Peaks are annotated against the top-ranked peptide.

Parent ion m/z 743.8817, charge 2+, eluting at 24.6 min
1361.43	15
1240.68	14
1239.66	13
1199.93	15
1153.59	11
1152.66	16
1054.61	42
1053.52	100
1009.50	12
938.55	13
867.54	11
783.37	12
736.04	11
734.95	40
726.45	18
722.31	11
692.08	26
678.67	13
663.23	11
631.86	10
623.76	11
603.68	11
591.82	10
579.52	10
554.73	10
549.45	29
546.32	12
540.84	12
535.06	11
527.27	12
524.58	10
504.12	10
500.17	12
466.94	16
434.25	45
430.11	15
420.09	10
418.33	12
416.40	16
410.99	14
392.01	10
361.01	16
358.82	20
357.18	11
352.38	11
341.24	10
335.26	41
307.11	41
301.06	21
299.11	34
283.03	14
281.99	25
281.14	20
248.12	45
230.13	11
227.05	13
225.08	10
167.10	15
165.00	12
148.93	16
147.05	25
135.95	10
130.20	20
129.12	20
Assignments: y1-H2O+ 129.12 | y1-NH3+ 130.20 | imm(Y) 135.95 | y1+ 147.05 | y2-H2O+ 230.13 | y2+ 248.12 | y3+ 335.26 | y4+ 434.25 | y5+ 549.45 | y12++ 678.67 | parent-H2O++ 734.95 | y7+ 783.37 | b7+ 867.54 | b8+ 938.55 | b9+ 1053.52 | b9+ isotope 1054.61 | b10+ 1152.66 | b10+ isotope 1153.59 | b11+ 1239.66
Peptide candidates:
  MRLTTTYADVSTK 0.99
Theoretical neutral mass: 1485.7497 Da
Precursor error: -0.6 ppm
Share of listed intensity explained: 44%
Protein: Peptidase S74 domain-containing protein (Ccel_1519, B8I245)
Protein's organism: Ruminiclostridium cellulolyticum
Precursor neutral mass: 1485.749 Da
Order not shown by the fragments: R2-T6

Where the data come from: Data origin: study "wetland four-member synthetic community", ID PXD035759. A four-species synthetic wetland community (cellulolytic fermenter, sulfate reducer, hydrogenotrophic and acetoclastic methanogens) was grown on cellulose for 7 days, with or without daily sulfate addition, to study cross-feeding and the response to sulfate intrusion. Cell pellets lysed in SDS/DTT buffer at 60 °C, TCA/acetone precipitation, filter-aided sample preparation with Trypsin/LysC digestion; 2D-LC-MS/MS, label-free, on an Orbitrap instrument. Sample details: organism: Ruminiclostridium cellulolyticum + Desulfovibrio vulgaris + Methanospirillum hungatei + Methanosaeta concilii; strain: H10 + Hildenborough + JF-1 + GP6; material: cells (quad-culture cell pellet); medium: modified VM medium with 10 g/L cellulose. Protein digestion was performed with trypsin. The peptide ions were fragmented by HCD; the mass spectrometer was LTQ Orbitrap Elite. Low-resolution MS/MS; allow 0.5 m/z on fragment masses.